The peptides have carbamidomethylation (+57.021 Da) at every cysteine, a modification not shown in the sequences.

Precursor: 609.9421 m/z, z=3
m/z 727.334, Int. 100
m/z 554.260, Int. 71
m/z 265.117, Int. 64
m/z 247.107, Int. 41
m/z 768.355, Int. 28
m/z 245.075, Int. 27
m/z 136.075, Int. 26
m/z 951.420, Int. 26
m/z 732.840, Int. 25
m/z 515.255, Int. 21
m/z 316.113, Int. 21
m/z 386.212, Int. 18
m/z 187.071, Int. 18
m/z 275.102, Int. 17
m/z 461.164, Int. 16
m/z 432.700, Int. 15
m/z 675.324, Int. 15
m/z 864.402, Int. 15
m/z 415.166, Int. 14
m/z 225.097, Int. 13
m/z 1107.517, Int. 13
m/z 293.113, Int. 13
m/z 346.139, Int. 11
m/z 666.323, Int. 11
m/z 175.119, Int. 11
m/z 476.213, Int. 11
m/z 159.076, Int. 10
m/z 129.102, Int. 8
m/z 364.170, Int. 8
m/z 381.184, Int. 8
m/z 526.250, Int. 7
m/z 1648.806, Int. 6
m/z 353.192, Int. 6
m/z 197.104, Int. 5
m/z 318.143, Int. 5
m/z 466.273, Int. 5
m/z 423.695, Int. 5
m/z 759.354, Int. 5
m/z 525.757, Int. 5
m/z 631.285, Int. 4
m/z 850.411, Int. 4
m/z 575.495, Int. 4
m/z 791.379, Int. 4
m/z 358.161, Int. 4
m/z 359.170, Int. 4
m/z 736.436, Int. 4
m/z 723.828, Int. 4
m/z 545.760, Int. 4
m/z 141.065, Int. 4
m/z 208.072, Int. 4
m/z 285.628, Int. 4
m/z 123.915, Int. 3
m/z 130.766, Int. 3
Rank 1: EYADEIGVSHPDEPNR, 0.99
Molecular formula: C77H114N22O30; Calculated monoisotopic mass: 1826.8071 Da; Mass error: -1.4 ppm; Share of listed intensity explained: 83%; Taxon: Caenorhabditis elegans; Neutral mass: 1826.804 Da
Annotation: 136.075 [imm Y], 159.076 [internal-AD-CO], 175.119 [y1], 187.071 [internal-AD], 197.104 [internal-SH-CO], 225.097 [internal-SH], 245.075 [internal-DE], 265.117 [a2], 275.102 [b2-H2O], 293.113 [b2], 316.113 [internal-ADE], 346.139 [b3-H2O], 358.161 [internal-DEI], 364.170 [y6++], 381.184 [internal-GVSH], 386.212 [y3], 423.695 [y7-H2O++], 432.700 [y7++], 461.164 [b4-H2O], 476.213 [y8++], 515.255 [y4], 525.757 [y9++], 554.260 [y10++], 666.323 [y12-H2O++], 675.324 [y12++], 723.828 [y13-H2O++], 727.334 [y6], 732.840 [y13++], 759.354 [y14-H2O++], 768.355 [y14++], 864.402 [y7], 951.420 [y8], 1107.517 [y10]

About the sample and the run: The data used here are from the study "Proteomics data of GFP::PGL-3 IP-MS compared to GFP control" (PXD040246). Origin (species): Caenorhabditis elegans. Sample conditions: material: embryos; treatment: heat stress (26 °C); extract: GFP-Trap immunoprecipitation. The protease here was trypsin. Data were collected with HCD fragmentation on Orbitrap Exploris 480.